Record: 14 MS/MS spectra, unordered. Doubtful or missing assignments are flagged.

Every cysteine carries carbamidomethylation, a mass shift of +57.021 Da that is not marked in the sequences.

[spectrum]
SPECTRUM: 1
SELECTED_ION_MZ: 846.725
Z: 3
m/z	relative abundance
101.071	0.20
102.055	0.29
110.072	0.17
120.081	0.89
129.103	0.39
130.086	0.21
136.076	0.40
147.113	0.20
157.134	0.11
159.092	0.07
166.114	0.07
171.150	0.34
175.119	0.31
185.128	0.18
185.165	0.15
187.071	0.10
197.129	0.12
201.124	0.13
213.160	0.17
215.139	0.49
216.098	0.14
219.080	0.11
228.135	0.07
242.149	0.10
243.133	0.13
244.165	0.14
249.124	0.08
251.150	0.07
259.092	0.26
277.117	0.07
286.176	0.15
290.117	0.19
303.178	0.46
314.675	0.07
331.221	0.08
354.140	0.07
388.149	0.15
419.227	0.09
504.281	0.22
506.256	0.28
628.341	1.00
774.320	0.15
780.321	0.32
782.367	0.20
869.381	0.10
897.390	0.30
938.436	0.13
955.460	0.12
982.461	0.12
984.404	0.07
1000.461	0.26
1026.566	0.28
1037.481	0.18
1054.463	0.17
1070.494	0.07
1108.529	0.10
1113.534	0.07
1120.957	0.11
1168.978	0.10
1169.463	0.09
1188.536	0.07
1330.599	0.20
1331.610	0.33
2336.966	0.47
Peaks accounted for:
- y1 +K, 147.11
- y4 +PPY, 504.28
- y7 +KYC, 955.46
- y8 +D, 1070.49
- y10 +PY, 1330.60
- b2 +EE, 259.09
- y1-H2O, 129.10
- y1-NH3, 130.09
- y7-NH3, 938.44
- b3-H2O, 388.15
- a1, 102.06
- Imm-Q, 101.07
- Imm-F, 120.08
- Imm-Y, 136.08
ID: EEFLQQNAFTPYDKYCPPYK (90%)

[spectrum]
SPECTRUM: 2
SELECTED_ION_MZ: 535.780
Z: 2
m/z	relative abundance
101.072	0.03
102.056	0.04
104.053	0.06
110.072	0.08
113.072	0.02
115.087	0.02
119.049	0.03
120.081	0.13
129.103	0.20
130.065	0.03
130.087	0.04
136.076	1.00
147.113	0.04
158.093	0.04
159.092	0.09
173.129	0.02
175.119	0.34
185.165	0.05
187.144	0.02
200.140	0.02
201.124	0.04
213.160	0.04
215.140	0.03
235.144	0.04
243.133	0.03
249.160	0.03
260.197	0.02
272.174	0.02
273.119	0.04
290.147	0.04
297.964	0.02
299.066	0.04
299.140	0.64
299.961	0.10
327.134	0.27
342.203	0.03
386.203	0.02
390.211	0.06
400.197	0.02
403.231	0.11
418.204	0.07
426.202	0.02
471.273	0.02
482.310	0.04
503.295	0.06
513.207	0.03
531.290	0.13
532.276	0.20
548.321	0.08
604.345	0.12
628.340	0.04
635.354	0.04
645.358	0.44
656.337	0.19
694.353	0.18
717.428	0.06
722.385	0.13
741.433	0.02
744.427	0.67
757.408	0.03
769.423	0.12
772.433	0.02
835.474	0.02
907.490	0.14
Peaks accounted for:
- y1 +R, 175.12
- y2 +D, 290.15
- y3 +I, 403.23
- y4 +E, 532.28
- y5 +L, 645.36
- y6 +V, 744.43
- y7 +Y, 907.49
- b2 +YY, 327.13
- b3 +V, 426.20
- y1-NH3, 158.09
- y2-NH3, 273.12
- y3-NH3, 386.20
- a2, 299.14
- int(VL-CO), 185.17
- int(VL), 213.16
- int(LE-CO), 215.14
- int(LE), 243.13
- int(VLE), 342.20
- Imm-E, 102.06
- Imm-Y, 136.08
ID: YYVLEIDR (99%)

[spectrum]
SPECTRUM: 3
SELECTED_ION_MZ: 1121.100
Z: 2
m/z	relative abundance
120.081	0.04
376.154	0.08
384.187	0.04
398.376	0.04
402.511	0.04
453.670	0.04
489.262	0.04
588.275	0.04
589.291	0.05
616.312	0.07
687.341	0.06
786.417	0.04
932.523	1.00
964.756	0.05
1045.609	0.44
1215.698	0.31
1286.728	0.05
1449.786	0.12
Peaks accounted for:
- y9, 932.52
- y10 +L, 1045.61
- y12 +GI, 1215.70
- y13 +A, 1286.73
- y14 +Y, 1449.79
- b5-H2O, 384.19
- b7-H2O, 588.28
- Imm-F, 120.08
ID: LGSGSFGSVYAGILPSGQFVAVK (60%)

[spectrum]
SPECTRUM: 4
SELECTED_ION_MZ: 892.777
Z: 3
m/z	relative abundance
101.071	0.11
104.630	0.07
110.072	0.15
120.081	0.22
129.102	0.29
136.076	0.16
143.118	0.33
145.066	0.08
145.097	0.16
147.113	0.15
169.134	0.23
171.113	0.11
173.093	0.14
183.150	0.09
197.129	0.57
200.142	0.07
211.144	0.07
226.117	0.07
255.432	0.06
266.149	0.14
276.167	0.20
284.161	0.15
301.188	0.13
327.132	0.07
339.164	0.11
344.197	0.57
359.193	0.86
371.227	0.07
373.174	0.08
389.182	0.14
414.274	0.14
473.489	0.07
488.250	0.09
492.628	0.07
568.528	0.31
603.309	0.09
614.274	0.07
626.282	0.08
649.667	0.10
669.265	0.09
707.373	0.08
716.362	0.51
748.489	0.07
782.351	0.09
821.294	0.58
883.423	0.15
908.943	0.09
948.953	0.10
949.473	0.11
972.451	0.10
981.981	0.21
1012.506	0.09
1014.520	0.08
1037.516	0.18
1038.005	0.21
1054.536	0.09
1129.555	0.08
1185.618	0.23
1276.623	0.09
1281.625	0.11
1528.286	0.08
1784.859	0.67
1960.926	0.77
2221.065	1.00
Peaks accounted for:
- y1 +K, 147.11
- y3 +PD, 359.19
- y10, 1185.62
- y17++, 908.94
- y19 +GS, 1960.93
- y20++ +I, 1037.52
- y21 +F, 2221.07
- b2 +TA, 173.09
- b6, 603.31
- y1-H2O, 129.10
- y19-NH3++, 972.45
- b4-H2O, 339.16
- a2, 145.10
- int(SPV-H2O), 266.15
- int(SPV), 284.16
- int(PVF), 344.20
- Imm-Q, 101.07
- Imm-F, 120.08
ID: TASPVFIGSAEGGM(+15.99)GIEELAQKQPDK (90%)

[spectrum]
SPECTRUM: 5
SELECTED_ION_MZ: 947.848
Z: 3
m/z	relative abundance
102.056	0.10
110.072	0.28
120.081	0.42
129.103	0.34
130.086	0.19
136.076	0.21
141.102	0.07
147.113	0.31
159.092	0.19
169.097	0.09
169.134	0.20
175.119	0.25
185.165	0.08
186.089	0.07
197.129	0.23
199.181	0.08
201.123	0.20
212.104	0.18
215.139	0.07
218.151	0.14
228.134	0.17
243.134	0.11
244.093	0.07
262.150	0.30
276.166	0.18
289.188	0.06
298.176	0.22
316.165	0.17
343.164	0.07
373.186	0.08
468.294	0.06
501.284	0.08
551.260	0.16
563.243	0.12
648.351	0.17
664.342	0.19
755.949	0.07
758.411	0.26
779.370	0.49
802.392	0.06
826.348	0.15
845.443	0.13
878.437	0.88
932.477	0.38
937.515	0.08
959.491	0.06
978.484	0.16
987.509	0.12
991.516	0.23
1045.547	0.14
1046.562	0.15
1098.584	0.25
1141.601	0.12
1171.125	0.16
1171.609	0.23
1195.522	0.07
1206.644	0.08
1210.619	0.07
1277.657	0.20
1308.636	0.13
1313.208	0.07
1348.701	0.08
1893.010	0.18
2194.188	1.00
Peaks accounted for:
- y1 +K, 147.11
- y2 +A, 218.15
- y3 +A, 289.19
- y21, 2194.19
- y22++ +F, 1171.13
- b5, 501.28
- b6 +F, 648.35
- y1-H2O, 129.10
- y1-NH3, 130.09
- y2-NH3, 201.12
- y26-NH3++, 1348.70
- b2-NH3, 169.10
- b6-NH3++, 316.17
- int(PGG), 212.10
- int(EAAA), 343.16
- int(SVW), 373.19
- Imm-E, 102.06
- Imm-F, 120.08
- Imm-W, 159.09
ID: KGPAFFPGGTLSVWEEIRPIVEAAAAK (60%)

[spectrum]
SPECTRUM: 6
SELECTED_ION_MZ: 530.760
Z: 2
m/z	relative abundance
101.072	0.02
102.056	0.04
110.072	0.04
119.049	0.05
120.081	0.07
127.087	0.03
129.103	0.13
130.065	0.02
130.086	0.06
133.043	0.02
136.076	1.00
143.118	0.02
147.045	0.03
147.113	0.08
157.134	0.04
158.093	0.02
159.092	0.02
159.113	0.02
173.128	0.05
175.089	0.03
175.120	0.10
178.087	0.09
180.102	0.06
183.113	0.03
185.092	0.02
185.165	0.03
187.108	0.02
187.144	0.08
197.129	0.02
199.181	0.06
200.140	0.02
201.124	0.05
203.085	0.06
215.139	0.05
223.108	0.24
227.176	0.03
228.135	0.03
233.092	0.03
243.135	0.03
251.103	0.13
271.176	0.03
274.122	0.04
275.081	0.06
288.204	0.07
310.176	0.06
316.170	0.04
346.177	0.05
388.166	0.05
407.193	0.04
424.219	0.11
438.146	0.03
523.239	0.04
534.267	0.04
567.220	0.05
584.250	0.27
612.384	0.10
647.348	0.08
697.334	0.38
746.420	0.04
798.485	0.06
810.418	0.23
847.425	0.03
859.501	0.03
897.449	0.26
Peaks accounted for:
- y1 +K, 147.11
- y2 +Y, 310.18
- y3 +N, 424.22
- y4 +C, 584.25
- y5 +L, 697.33
- y6 +I, 810.42
- y7 +S, 897.45
- b2 +YS, 251.10
- y1-H2O, 129.10
- y1-NH3, 130.09
- y3-NH3, 407.19
- y4-NH3, 567.22
- b2-H2O, 233.09
- b3-H2O, 346.18
- a2, 223.11
- int(SI-CO), 173.13
- int(SI-H2O), 183.11
- int(IL-CO), 199.18
- int(SI), 201.12
- int(IL), 227.18
- int(LC), 274.12
- int(CN), 275.08
- int(LCN), 388.17
- int(CNY), 438.15
- Imm-C(cam), 133.04
- Imm-Y, 136.08
ID: YSILCNYK (99%)

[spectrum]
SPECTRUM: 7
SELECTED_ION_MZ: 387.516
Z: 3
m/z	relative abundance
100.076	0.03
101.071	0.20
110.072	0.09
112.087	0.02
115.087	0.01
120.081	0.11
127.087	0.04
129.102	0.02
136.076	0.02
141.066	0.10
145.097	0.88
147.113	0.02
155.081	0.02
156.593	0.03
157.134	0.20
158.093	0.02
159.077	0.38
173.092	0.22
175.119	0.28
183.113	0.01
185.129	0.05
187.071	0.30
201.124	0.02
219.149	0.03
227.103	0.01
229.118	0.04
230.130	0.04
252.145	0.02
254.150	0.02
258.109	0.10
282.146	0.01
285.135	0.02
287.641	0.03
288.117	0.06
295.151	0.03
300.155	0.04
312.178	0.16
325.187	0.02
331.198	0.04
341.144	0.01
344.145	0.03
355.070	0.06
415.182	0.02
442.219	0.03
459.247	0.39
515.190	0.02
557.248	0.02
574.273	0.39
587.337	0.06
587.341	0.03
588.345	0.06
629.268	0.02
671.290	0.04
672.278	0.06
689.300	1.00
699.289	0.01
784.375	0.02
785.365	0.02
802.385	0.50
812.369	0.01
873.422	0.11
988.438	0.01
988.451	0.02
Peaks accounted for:
- y1 +R, 175.12
- y2 +H, 312.18
- y2++, 156.59
- y3 +F, 459.25
- y3++, 230.13
- y4 +D, 574.27
- y4++, 287.64
- y5 +D, 689.30
- y6 +L, 802.39
- y7 +A, 873.42
- y8 +D, 988.45
- b2 +TA, 173.09
- b3 +D, 288.12
- y1-NH3, 158.09
- y2-NH3, 295.15
- y3-NH3, 442.22
- y4-NH3, 557.25
- y5-H2O, 671.29
- y5-NH3, 672.28
- y6-H2O, 784.38
- y6-NH3, 785.37
- b2-H2O, 155.08
- b4-H2O, 341.14
- a2, 145.10
- int(AL-CO), 157.13
- int(AD-CO), 159.08
- int(AL), 185.13
- int(AD), 187.07
- int(LD-CO), 201.12
- int(LD), 229.12
- int(ADA), 258.11
- int(FH), 285.14
- int(DAL), 300.16
- int(LDD), 344.15
- int(DALD), 415.18
- int(DDFH), 515.19
- Imm-H, 110.07
- Imm-R-NH3, 112.09
- Imm-F, 120.08
ID: TADALDDFHR (99%)

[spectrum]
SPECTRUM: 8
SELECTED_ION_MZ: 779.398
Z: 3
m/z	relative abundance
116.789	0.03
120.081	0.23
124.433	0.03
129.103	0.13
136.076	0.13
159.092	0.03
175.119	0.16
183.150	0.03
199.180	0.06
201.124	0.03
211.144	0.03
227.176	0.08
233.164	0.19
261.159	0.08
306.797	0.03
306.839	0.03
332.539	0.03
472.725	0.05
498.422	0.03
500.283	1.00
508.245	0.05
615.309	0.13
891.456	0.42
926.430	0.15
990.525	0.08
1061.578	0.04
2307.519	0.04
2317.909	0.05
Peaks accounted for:
- y1 +R, 175.12
- y4 +PVE, 500.28
- y5 +D, 615.31
- y7 +LY, 891.46
- y8 +V, 990.53
- b2 +LF, 261.16
- a2, 233.16
- int(PL-CO), 183.15
- int(PL), 211.14
- Imm-F, 120.08
- Imm-Y, 136.08
ID: LFPLATMEETAAAVLYDPVER (90%)

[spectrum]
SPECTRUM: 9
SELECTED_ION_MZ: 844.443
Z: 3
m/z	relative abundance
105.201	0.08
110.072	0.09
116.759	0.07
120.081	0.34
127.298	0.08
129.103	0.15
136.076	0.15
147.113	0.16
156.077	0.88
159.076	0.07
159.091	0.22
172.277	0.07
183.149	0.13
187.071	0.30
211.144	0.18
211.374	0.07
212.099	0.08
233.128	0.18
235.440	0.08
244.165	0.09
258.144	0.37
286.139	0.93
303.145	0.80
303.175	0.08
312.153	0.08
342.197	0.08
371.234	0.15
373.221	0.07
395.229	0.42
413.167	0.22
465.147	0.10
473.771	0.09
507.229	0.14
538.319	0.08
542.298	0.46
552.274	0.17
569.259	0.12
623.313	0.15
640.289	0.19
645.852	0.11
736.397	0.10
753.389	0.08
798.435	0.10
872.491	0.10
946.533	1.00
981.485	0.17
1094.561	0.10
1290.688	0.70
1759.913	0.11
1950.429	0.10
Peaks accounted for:
- y1 +K, 147.11
- y4 +YNQ, 552.27
- y5 +A, 623.31
- y6 +I, 736.40
- y8 +PL, 946.53
- y8++, 473.77
- y2-NH3, 258.14
- a2, 129.10
- int(PEGE), 413.17
- Imm-Y, 136.08
- Imm-W, 159.09
ID: GVAPSYLWIPEGESVPLIAYNQK (60%)

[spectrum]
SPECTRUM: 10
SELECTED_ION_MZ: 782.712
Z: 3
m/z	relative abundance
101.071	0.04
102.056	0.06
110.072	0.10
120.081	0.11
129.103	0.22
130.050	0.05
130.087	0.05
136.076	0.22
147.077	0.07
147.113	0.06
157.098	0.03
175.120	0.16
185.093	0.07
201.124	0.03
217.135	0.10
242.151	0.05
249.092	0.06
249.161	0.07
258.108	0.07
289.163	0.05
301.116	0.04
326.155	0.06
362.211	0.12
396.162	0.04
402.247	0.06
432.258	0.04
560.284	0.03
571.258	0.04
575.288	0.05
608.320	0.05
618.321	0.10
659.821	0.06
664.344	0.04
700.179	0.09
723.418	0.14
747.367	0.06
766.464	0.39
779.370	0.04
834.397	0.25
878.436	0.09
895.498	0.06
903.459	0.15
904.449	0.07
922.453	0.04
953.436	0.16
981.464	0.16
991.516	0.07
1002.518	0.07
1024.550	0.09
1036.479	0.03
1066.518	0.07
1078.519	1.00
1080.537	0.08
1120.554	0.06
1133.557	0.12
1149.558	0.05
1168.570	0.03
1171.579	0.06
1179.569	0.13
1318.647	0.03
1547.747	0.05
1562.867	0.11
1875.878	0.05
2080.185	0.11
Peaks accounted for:
- y1 +R, 175.12
- y3 +KE, 432.26
- y5 +GE, 618.32
- y6 +E, 747.37
- y7 +S, 834.40
- y8 +F, 981.46
- y9 +P, 1078.52
- y10 +T, 1179.57
- y16, 1875.88
- b6, 608.32
- b9 +TDE, 953.44
- b10 +I, 1066.52
- b11-H2O, 1149.56
- b11-H2O++, 575.29
- Imm-E, 102.06
- Imm-H, 110.07
- Imm-F, 120.08
ID: GNSVLHTDEITTPFSEGEKER (99%)

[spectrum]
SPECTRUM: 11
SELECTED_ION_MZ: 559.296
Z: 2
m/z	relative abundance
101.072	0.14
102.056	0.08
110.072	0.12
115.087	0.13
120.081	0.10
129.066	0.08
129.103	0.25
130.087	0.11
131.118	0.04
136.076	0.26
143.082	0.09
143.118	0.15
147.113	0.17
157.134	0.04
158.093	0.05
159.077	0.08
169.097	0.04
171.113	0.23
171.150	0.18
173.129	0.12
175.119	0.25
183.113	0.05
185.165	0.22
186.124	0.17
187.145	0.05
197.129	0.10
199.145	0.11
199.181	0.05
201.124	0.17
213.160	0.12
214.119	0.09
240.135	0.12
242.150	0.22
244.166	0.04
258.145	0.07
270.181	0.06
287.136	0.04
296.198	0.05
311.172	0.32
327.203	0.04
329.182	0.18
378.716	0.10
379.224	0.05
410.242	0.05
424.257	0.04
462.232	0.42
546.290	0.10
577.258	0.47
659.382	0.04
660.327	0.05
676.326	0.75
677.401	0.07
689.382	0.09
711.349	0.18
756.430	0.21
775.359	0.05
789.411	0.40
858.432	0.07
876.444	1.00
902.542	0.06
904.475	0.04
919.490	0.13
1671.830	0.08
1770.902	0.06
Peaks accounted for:
- y1 +R, 175.12
- y4 +SAE, 462.23
- y5 +D, 577.26
- y6 +V, 676.33
- y7 +L, 789.41
- y8 +S, 876.44
- b2 +GA, 129.07
- b3 +I, 242.15
- b4 +S, 329.18
- y1-NH3, 158.09
- y2-NH3, 287.14
- y8-H2O, 858.43
- b4-H2O, 311.17
- b5-H2O, 424.26
- a2, 101.07
- int(SA), 159.08
- int(IS-CO), 173.13
- int(IS-H2O), 183.11
- int(LV-CO), 185.17
- int(IS), 201.12
- int(LV), 213.16
- Imm-E, 102.06
ID: GAISLVDSAER (99%)

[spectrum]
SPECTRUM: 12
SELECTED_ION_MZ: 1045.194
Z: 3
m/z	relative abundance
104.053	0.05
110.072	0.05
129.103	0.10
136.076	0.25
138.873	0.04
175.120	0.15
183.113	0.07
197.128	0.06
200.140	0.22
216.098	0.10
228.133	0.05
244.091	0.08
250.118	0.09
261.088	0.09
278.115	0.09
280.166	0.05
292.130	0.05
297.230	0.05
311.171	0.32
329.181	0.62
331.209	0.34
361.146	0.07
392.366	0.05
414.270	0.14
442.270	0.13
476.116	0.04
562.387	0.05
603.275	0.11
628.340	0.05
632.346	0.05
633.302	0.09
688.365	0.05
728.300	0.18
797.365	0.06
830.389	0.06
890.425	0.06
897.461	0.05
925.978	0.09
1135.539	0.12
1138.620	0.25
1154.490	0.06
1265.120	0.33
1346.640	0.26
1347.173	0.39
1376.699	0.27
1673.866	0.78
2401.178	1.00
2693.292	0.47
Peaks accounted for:
- y1 +R, 175.12
- y3 +GV, 331.21
- y5++ +ID, 280.17
- y6 +E, 688.37
- y12, 1376.70
- y15 +PSI, 1673.87
- y22, 2401.18
- y24++ +GA, 1265.12
- y25++ +Y, 1346.64
- b3 +LTN, 329.18
- b4 +I, 442.27
- y16-NH3++, 897.46
- b2-H2O, 197.13
- b3-H2O, 311.17
- a4, 414.27
- int(NI-CO), 200.14
- int(TN), 216.10
- int(NI), 228.13
- int(GDA), 244.09
- int(YGA), 292.13
- Imm-M, 104.05
- Imm-H, 110.07
- Imm-Y, 136.08
ID: LTNIYGAPSGDAYHPSIPMAYLLEIDGVR (90%)

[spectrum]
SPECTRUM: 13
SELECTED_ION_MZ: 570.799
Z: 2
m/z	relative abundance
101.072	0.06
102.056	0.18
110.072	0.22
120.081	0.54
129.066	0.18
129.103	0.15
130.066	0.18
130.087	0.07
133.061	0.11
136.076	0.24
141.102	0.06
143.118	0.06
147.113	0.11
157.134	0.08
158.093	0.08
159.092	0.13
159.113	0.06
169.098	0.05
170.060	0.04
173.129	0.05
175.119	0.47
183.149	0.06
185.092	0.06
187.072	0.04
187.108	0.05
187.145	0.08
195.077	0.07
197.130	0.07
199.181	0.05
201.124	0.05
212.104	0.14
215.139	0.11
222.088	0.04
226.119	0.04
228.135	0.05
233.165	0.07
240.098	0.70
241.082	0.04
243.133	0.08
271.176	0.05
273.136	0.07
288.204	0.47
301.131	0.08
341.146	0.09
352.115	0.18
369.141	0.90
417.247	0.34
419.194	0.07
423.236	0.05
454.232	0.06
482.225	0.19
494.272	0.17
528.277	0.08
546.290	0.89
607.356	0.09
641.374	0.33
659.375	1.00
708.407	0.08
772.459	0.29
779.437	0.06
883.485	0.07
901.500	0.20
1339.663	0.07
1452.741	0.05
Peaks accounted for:
- y1 +R, 175.12
- y2 +I, 288.20
- y3 +E, 417.25
- y4 +E, 546.29
- y5 +L, 659.38
- y6 +L, 772.46
- y7 +E, 901.50
- b2 +(-17.03)-QQ, 240.10
- b3 +E, 369.14
- b4 +L, 482.23
- y1-NH3, 158.09
- y2-NH3, 271.18
- y4-H2O, 528.28
- y7-H2O, 883.49
- b2-H2O, 222.09
- b3-NH3, 352.12
- a2, 212.10
- a3, 341.15
- a4, 454.23
- int(EL-CO), 215.14
- int(EL), 243.13
- Imm-Q, 101.07
- Imm-E, 102.06
ID: (-17.03)-QQELLEEIR (99%)

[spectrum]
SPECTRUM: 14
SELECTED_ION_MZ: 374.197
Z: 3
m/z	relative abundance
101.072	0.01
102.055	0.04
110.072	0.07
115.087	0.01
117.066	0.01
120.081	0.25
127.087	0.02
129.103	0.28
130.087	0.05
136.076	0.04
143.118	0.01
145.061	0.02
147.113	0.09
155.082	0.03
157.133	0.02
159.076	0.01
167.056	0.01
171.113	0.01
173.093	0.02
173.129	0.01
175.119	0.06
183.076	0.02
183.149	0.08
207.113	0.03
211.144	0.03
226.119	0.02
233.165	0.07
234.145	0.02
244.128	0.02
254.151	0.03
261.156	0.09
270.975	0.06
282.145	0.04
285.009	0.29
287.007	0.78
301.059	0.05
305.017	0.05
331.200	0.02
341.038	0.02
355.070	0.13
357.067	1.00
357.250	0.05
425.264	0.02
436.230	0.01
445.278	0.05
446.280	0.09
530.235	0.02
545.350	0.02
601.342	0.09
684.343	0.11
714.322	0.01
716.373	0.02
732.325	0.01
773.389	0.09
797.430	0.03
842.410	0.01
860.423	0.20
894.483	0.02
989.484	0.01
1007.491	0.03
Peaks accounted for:
- y1 +K, 147.11
- y2 +S, 234.15
- y3 +P, 331.20
- y5 +NR, 601.34
- y6 +D, 716.37
- y7 +G, 773.39
- y8 +S, 860.42
- y9 +F, 1007.49
- b2 +LF, 261.16
- y1-H2O, 129.10
- y1-NH3, 130.09
- y8-H2O, 842.41
- y9-H2O, 989.48
- a2, 233.17
- Imm-F, 120.08
ID: LFSGDNRPSK (99%)

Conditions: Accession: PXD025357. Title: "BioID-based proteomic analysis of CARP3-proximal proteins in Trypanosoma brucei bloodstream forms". The sample is from Trypanosoma brucei. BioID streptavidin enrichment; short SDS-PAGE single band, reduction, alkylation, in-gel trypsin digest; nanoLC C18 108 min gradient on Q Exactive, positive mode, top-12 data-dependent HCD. Enzyme: trypsin. Acquired on Q Exactive. The peak lists were processed by MaxQuant, which moves fragments of known charge to their 1+ m/z.